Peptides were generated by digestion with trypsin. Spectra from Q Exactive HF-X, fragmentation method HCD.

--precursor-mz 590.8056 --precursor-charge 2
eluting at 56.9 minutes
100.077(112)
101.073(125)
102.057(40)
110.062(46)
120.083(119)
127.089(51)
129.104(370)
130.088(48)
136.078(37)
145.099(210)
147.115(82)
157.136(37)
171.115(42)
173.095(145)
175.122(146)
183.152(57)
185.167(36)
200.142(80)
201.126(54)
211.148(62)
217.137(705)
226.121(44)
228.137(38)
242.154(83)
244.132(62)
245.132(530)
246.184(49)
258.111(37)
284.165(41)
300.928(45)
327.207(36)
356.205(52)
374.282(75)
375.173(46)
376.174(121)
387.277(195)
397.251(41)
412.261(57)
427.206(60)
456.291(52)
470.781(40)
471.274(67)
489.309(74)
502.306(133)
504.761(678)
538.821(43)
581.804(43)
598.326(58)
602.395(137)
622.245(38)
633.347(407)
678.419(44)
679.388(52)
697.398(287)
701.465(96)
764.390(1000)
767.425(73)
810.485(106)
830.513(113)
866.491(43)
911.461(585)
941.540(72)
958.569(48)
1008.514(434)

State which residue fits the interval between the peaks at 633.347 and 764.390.
The difference is 131.043, which corresponds to methionine (M), residue mass 131.040.

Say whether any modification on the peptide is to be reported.
None to report.

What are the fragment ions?
764.39 (y6) | 217.14 (internal PF-CO) | 504.76 (y8²⁺) | 911.46 (y7) | 245.13 (internal PF) | 1008.51 (y8) | 633.35 (y5) | 145.10 (a2) | 387.28 (y3) | 175.12 (y1) | 173.10 (b2) | 502.31 (y4) | 376.17 (internal PFM) | 120.08 (F immonium) | 242.15 (a3) | 581.80 (p-H2O²⁺) | 622.25 (internal PFMMD)

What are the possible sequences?
ATPFMMDLVR, probability 99%

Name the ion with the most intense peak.
m/z 764.390 is due to y6, that is, the last 6 residues (MMDLVR), charge 1+.